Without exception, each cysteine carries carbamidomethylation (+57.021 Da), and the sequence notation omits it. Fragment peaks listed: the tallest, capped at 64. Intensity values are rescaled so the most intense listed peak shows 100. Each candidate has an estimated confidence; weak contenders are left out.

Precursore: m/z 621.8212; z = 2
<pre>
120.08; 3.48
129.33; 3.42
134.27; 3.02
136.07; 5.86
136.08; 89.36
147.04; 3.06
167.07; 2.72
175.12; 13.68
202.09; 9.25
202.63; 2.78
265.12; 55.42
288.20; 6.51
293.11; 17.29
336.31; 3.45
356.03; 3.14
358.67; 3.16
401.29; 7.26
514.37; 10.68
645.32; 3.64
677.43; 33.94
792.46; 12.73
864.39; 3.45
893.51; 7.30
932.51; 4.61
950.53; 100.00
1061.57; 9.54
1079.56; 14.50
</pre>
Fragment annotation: 136.08 (imm(Y)), 175.12 (y1), 265.12 (a2), 288.20 (y2), 293.11 (b2), 401.29 (y3), 514.37 (y4), 677.43 (y5), 792.46 (y6), 893.51 (y7), 932.51 (y8-H2O), 950.53 (y8), 1061.57 (y9-H2O), 1079.56 (y9)
Top candidate: YEGTDYLILR (confidence 0.99)
Monoisotopic mass: 1241.6292 Da
Error: -1.1 ppm
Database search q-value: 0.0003
Order taken from the database: none

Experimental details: Enzyme used for proteolysis: trypsin. The peptide ions were fragmented by HCD; the mass spectrometer was Q Exactive HF.